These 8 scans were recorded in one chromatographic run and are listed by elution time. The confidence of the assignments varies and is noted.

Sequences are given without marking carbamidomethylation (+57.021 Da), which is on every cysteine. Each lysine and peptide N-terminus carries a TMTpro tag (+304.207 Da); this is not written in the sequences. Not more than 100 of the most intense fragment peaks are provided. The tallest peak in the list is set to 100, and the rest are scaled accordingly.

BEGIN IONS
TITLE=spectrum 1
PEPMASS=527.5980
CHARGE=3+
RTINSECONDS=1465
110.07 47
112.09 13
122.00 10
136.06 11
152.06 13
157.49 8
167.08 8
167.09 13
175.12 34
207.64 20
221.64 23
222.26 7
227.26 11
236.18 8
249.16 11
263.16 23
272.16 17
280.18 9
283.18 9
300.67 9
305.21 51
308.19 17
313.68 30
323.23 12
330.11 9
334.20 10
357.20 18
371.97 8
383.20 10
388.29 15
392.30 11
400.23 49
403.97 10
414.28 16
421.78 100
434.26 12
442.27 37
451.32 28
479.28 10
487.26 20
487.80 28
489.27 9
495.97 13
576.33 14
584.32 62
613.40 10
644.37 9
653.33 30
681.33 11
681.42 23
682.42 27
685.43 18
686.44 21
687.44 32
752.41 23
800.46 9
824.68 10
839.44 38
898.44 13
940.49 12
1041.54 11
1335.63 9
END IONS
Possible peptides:
  HTTSVS(ph)PSPAGR (prob. 0.98)
PTMs: phosphorylation on S6
Monoisotopic mass: 1579.7680 Da
Explained intensity: 47%
Cleavages seen: 7 of 11
Protein: Dedicator of cytokinesis protein 4 (DOCK4, Q8N1I0)
Species: Homo sapiens
Order taken from the database: S4-S6, P9-G11
Fragment annotation:
- y1, 175.12
- y4, 400.23
- y5, 487.26
- y6, 584.32
- b1, 442.27
- b1 2+, 221.64
- b2 2+, 272.16
- b3, 644.37
- y4-NH3, 383.20
- y7-H3PO4, 653.33
- y8-H3PO4, 752.41
- y9-H3PO4, 839.44
- y10-H3PO4, 940.49
- y11-H3PO4, 1041.54
- b2-H2O 2+, 263.16
- b3-H2O 2+, 313.68
- b4-H2O 2+, 357.20
- a1, 414.28
- H immonium, 110.07
- R-NH3 immonium, 112.09
- tag ion, 305.21

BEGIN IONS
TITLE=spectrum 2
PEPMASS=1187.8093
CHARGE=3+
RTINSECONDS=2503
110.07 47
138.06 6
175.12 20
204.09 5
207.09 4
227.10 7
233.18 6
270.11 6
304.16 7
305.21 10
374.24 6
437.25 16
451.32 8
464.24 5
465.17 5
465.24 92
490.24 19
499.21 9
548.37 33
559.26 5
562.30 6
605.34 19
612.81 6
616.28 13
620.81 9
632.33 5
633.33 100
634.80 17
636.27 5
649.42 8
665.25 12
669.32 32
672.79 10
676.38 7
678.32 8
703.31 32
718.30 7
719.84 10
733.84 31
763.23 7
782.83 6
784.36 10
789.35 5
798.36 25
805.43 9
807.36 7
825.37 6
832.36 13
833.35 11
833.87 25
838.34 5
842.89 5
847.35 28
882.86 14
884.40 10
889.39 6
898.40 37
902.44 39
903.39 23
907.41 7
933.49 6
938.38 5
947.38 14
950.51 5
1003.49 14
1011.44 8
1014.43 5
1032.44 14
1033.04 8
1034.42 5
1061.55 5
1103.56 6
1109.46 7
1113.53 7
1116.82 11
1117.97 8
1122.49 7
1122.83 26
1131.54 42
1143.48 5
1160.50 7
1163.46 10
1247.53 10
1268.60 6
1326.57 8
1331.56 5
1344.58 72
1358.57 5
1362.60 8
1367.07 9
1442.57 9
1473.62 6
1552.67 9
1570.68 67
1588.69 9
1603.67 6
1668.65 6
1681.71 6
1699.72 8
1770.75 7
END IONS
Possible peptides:
  CPAPGDTQHS(ph)EEAEPEPSQEAESGS(ph)WER (prob. 0.98)
PTMs: phosphorylation on S10 and phosphorylation on S25
Monoisotopic mass: 3560.4037 Da
Explained intensity: 72%
Cleavages seen: 16 of 27
Protein: Mucin-5AC (MUC5AC, P98088)
Species: Homo sapiens
Order taken from the database: P4-D6, P15-E16, P17-S25
Fragment annotation:
- y1, 175.12
- y2, 304.16
- y3, 490.24
- y12, 1442.57
- y14, 1668.65
- b1, 465.24
- b2, 562.30
- b3, 633.33
- b6, 902.44
- b7, 1003.49
- b8, 1131.54
- b9, 1268.60
- b9 2+, 634.80
- b10 2+, 718.30
- b11 2+, 782.83
- b12 2+, 847.35
- b13 2+, 882.86
- b14 2+, 947.38
- y4-H3PO4, 559.26
- y5-H3PO4, 616.28
- y6-H3PO4, 703.31
- y7-H3PO4, 832.36
- y8-H3PO4, 903.39
- y9-H3PO4, 1032.44
- y10-H3PO4, 1160.50
- y11-H3PO4, 1247.53
- y12-H3PO4, 1344.58
- y12-H3PO4 2+, 672.79
- y13-H3PO4, 1473.62
- y14-H3PO4, 1570.68
- y15-H3PO4, 1699.72
- y16-H3PO4, 1770.75
- b8-H2O, 1113.53
- b10-H3PO4 2+, 669.32
- b11-H3PO4 2+, 733.84
- b12-H3PO4 2+, 798.36
- b12-H2O 2+, 838.34
- b13-H3PO4 2+, 833.87
- b14-H3PO4 2+, 898.40
- b14-H2O 2+, 938.38
- b16-H3PO4 2+, 1011.44
- b18-H2O 2+, 1143.48
- a1, 437.25
- a3, 605.34
- internal EP, 227.10
- internal PGD, 270.11
- internal PGDTQ, 499.21
- internal PGDTQH, 636.27
- H immonium, 110.07
- tag ion, 305.21
Probable co-eluting peptide: EELEQQTDGDCEEDEEEENDGETPK [z=3] - y1 451.32, y2 548.37, y3 649.42, b3 676.38, b4 805.43, b5 933.49, y6 950.51, b6 1061.55

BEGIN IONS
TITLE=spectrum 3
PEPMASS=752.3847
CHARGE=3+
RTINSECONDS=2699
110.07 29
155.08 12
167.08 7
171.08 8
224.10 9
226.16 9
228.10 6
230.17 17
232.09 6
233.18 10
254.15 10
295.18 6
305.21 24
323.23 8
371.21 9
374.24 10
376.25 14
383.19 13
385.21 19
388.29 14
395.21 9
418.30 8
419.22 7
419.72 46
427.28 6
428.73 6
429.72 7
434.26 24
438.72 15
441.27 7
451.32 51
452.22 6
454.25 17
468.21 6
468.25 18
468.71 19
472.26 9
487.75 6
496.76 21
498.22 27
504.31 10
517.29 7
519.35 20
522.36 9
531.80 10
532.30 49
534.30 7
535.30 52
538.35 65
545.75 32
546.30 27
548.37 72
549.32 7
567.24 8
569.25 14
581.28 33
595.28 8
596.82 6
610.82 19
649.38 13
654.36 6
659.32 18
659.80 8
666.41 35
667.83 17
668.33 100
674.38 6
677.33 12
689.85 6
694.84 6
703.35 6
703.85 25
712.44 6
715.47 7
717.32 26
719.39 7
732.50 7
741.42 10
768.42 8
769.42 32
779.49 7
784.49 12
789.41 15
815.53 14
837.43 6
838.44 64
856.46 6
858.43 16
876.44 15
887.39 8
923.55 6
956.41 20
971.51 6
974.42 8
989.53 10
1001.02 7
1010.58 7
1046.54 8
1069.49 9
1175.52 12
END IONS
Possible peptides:
  AQS(ph)TDSLGTSGSLQSK (prob. 0.75)
  AQST(ph)DSLGTSGSLQSK (prob. 0.25)
The peaks do not settle the modification site.
Protein: Rab GTPase-binding effector protein 1 (RABEP1, Q15276)
Species: Homo sapiens
Fragment annotation for the leading candidate:
- y1, 451.32
- y2, 538.35
- y3, 666.41
- y4, 779.49
- y6, 923.55
- y7, 1010.58
- b1, 376.25
- b2, 504.31
- b5, 887.39
- b6, 974.42
- y3-NH3, 649.38
- b4-H3PO4, 674.38
- b5-H3PO4, 789.41
- b6-H2O, 956.41
- b7-H3PO4, 989.53
- b7-H2O, 1069.49
- b8-H3PO4, 1046.54
- tag ion, 305.21

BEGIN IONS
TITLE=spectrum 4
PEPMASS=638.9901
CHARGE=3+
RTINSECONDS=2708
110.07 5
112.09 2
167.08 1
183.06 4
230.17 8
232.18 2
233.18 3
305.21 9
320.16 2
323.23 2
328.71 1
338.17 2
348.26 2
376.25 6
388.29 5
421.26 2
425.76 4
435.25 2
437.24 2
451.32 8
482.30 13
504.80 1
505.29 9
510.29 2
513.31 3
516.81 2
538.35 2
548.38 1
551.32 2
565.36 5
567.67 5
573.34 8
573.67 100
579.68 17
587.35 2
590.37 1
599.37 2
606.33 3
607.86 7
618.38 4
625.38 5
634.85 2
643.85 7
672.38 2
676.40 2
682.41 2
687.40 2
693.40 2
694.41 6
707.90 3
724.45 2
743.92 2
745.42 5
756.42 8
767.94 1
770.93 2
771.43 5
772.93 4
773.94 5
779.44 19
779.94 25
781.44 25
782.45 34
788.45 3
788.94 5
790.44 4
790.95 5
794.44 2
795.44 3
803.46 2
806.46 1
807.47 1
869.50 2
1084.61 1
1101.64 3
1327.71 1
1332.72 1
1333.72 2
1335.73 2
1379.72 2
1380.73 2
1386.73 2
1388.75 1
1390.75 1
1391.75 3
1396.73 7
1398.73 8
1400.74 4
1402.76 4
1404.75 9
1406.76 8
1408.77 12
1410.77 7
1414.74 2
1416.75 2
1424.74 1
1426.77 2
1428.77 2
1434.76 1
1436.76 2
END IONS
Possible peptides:
  AEIS(ph)S(ph)IRENK (prob. 0.90)
PTMs: phosphorylation on S4 and phosphorylation on S5
Monoisotopic mass: 1913.9510 Da
Explained intensity: 14%
Cleavages seen: 8 of 9
Protein: Ankycorbin (RAI14, Q9P0K7)
Species: Homo sapiens
Order taken from the database: none
Fragment annotation:
- y1, 451.32
- y2, 565.36
- y3, 694.41
- y4 2+, 425.76
- y5 2+, 482.30
- b1, 376.25
- b2, 505.29
- b3, 618.38
- y3-H2O, 676.40
- y6-H3PO4 2+, 516.81
- b4-H3PO4, 687.40
- a1, 348.26
- prec-H3PO4 3+, 606.33
- R-NH3 immonium, 112.09
- tag ion, 305.21

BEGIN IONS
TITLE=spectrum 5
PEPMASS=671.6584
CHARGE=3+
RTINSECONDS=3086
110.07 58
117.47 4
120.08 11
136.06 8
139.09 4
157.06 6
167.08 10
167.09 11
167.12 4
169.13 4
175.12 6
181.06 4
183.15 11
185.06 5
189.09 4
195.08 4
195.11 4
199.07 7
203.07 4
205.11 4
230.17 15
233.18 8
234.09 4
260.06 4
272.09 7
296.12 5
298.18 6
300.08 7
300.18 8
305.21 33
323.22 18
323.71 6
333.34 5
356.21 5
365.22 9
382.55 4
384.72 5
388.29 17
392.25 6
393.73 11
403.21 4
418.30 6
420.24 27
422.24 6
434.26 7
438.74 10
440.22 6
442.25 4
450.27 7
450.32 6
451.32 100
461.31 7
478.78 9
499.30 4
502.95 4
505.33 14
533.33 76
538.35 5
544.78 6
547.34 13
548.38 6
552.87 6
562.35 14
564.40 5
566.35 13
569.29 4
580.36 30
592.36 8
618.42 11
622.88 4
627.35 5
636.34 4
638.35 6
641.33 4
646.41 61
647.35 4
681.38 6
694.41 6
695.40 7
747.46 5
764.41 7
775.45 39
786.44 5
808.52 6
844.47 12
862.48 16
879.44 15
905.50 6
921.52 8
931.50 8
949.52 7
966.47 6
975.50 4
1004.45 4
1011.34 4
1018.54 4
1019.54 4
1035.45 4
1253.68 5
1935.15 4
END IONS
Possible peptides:
  DLLESSSDS(ph)DEK (prob. 0.98)
PTMs: phosphorylation on S9
Monoisotopic mass: 2011.9484 Da
Explained intensity: 49%
Cleavages seen: 8 of 11
Protein: Protein HIRA (HIRA, P54198)
Species: Homo sapiens
Order taken from the database: S7-D10
Fragment annotation:
- y1, 451.32
- y2, 580.36
- b1, 420.24
- b2, 533.33
- b3, 646.41
- b4, 775.45
- b5, 862.48
- b6, 949.52
- y2-H2O, 562.35
- y4-H3PO4, 764.41
- y5-H3PO4, 879.44
- y5-H3PO4 2+, 440.22
- y6-H3PO4, 966.47
- b5-H2O, 844.47
- b6-H2O, 931.50
- b7-H2O, 1018.54
- a1, 392.25
- a2, 505.33
- a3, 618.42
- a6, 921.52
- internal SD-H2O, 185.06
- internal SD, 203.07
- tag ion, 305.21
- b7-H2O M+1, 1019.54

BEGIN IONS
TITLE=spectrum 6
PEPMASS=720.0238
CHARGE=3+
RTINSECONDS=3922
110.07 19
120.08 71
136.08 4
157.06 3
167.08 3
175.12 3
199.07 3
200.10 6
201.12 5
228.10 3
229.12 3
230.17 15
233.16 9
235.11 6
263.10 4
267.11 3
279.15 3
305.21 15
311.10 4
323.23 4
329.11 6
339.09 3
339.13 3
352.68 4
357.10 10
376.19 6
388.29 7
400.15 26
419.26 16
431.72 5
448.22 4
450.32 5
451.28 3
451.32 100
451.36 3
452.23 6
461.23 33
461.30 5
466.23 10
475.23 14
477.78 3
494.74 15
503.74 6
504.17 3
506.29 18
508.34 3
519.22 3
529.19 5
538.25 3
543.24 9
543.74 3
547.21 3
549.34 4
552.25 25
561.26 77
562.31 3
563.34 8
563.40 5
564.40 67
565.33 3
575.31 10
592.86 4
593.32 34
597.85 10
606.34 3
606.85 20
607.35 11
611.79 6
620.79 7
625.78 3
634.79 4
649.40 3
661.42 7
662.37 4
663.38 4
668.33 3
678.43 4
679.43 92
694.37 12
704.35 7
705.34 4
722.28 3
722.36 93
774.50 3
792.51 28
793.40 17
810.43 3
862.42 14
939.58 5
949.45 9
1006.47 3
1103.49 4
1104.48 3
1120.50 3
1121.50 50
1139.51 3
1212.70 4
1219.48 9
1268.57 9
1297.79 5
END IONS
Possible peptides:
  NSSEAS(ph)SGDFLDLK (prob. 0.95)
PTMs: phosphorylation on S6
Monoisotopic mass: 2157.0488 Da
Explained intensity: 58%
Cleavages seen: 10 of 13
Protein: Jupiter microtubule associated homolog 1 (JPT1, Q9UK76)
Species: Homo sapiens
Order taken from the database: S6-D9
Fragment annotation:
- y1, 451.32
- y2, 564.40
- y3, 679.43
- y4, 792.51
- y5, 939.58
- b1, 419.26
- b2, 506.29
- b3, 593.32
- b4, 722.36
- b5, 793.40
- b9, 1219.48
- y3-H2O, 661.42
- y4-H2O, 774.50
- b3-H2O, 575.31
- b4-H2O, 704.35
- b4-NH3, 705.34
- b6-H3PO4, 862.42
- b7-H3PO4, 949.45
- b8-H3PO4, 1006.47
- b9-H3PO4, 1121.50
- b10-H3PO4, 1268.57
- a3, 565.33
- a4, 694.37
- internal LD-CO, 201.12
- internal LD, 229.12
- internal DF-CO, 235.11
- internal DF, 263.10
- internal DFL, 376.19
- F immonium, 120.08
- tag ion, 305.21

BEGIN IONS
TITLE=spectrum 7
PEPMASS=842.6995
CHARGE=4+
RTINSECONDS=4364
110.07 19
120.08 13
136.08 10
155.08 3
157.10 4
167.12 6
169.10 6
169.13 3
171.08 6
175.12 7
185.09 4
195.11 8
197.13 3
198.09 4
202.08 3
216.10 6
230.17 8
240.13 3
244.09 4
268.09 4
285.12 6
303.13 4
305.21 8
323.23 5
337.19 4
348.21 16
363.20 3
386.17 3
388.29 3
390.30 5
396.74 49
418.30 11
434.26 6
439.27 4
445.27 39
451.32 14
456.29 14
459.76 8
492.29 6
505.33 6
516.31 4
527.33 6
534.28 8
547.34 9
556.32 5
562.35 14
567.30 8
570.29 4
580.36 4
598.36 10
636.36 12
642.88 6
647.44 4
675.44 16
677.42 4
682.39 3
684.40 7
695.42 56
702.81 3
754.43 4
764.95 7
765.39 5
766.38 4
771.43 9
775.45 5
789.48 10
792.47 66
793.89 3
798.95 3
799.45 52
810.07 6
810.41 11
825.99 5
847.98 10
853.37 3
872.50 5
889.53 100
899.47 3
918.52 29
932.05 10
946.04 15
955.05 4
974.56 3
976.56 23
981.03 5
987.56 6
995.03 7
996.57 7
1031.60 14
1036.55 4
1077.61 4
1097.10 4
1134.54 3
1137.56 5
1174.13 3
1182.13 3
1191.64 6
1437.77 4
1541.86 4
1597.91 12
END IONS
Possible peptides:
  LSGINEIPRPFS(ph)PPVTSNTSPPPAAPLAR (prob. 0.99)
PTMs: phosphorylation on S12
Monoisotopic mass: 3366.7662 Da
Explained intensity: 73%
Cleavages seen: 20 of 28
Protein: F-BAR domain only protein 2 (FCHO2, Q0JRZ9)
Species: Homo sapiens
Order taken from the database: P8-R9, P10-F11, S12-V15, T16-S17, P26-A28
Fragment annotation:
- y1, 175.12
- y4, 456.29
- y5, 527.33
- y6, 598.36
- y7, 695.42
- y7 2+, 348.21
- y8, 792.47
- y8 2+, 396.74
- y9, 889.53
- y9 2+, 445.27
- y10, 976.56
- y11, 1077.61
- y12, 1191.64
- b1, 418.30
- b2, 505.33
- b3, 562.35
- b4, 675.44
- b5, 789.48
- b6, 918.52
- b7, 1031.60
- b9 2+, 642.88
- b11 2+, 764.95
- b15 2+, 995.03
- y4-NH3, 439.27
- y8-NH3, 775.45
- y9-NH3, 872.50
- b12-H3PO4, 1597.91
- b12-H3PO4 2+, 799.45
- b13-H3PO4 2+, 847.98
- b15-H3PO4 2+, 946.04
- b16-H3PO4 2+, 996.57
- b16-H2O 2+, 1036.55
- b18-H3PO4 2+, 1097.10
- a1, 390.30
- a4, 647.44
- internal SP-CO, 157.10
- internal PP-CO, 167.12
- internal PA, 169.10
- internal PV-CO, 169.13
- internal SP, 185.09
- internal PP, 195.11
- internal PV, 197.13
- internal NT-H2O, 198.09
- internal SN, 202.08
- internal NT, 216.10
- internal PAA, 240.13
- internal NE, 244.09
- internal TSN-H2O, 285.12
- internal TSN, 303.13
- internal PPAA, 337.19
- internal PPPA, 363.20
- F immonium, 120.08
- tag ion, 305.21

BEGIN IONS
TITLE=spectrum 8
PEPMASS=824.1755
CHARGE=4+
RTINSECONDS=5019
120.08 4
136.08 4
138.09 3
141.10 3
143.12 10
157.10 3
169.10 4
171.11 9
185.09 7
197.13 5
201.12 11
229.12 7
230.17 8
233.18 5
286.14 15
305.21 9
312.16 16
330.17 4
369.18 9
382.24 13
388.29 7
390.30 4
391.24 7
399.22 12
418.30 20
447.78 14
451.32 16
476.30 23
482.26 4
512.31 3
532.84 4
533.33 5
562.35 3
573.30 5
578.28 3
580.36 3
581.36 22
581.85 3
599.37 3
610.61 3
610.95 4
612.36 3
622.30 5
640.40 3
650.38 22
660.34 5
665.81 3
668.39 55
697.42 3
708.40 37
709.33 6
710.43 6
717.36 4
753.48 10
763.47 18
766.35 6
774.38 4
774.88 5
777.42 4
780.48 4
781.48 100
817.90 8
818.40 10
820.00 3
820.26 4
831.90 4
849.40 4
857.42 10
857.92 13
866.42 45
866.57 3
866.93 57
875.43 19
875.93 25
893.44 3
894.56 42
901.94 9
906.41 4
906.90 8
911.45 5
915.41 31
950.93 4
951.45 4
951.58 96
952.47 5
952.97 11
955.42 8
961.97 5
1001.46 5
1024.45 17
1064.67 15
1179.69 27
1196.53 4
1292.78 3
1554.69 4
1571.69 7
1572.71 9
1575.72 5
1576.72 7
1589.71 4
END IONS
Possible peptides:
  LYSLLGIDLTAPSNNSSPRDS(ph)PCK (prob. 0.98)
PTMs: phosphorylation on S21
Monoisotopic mass: 3292.6660 Da
Explained intensity: 72%
Cleavages seen: 17 of 23
Protein: Protein strawberry notch homolog 1 (SBNO1, A3KN83)
Species: Homo sapiens
Order taken from the database: P12-N14, P18-S21, P22-C23
Fragment annotation:
- y1, 451.32
- y3, 708.40
- y7 2+, 622.30
- y8 2+, 665.81
- y9 2+, 709.33
- y10 2+, 766.35
- y13 2+, 915.41
- y13 3+, 610.61
- y14 2+, 950.93
- y15 2+, 1001.46
- b1, 418.30
- b2, 581.36
- b3, 668.39
- b4, 781.48
- b5, 894.56
- b6, 951.58
- b7, 1064.67
- b8, 1179.69
- b9, 1292.78
- y4-H3PO4, 777.42
- y7-H3PO4 2+, 573.30
- y9-H3PO4 2+, 660.34
- y10-H3PO4 2+, 717.36
- y11-H3PO4 2+, 774.38
- y12-H3PO4 2+, 817.90
- y13-H3PO4 2+, 866.42
- y13-H2O 2+, 906.41
- y13-NH3 2+, 906.90
- y14-H3PO4 2+, 901.94
- y15-H3PO4 2+, 952.47
- b3-H2O, 650.38
- b4-H2O, 763.47
- a1, 390.30
- a3, 640.40
- a4, 753.48
- a5, 866.57
- internal AP-CO, 141.10
- internal LG-CO, 143.12
- internal PS-CO, 157.10
- internal AP, 169.10
- internal LG, 171.11
- internal PS, 185.09
- internal SL, 201.12
- internal ID, 229.12
- internal GID, 286.14
- internal DLT-H2O, 312.16
- internal DLT, 330.17
- internal LGID, 399.22
- Y immonium, 136.08
- tag ion, 305.21
- y13 3+ M+1, 610.95
- y11-H3PO4 2+ M+1, 774.88
- y12-H3PO4 2+ M+1, 818.40
- y13-H3PO4 2+ M+1, 866.93

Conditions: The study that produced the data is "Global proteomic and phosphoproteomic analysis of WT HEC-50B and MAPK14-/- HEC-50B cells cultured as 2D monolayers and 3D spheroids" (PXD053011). Species of origin: Homo sapiens. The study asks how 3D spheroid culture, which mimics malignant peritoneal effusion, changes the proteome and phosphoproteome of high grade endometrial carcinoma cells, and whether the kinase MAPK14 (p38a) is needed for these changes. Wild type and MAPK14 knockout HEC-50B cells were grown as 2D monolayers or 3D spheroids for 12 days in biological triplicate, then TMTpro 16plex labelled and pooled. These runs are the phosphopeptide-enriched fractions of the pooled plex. Conditions of this sample: strain: HEC-50B; material: cells; time: 12 days culture; extract: phosphopeptides (Fe-NTA enrichment); mixed conditions: wild type and MAPK14 knockout, 2D monolayer and 3D spheroid; fraction: 1. Digestion enzyme: trypsin. MS instrument: Orbitrap Exploris 480 | fragmentation: HCD.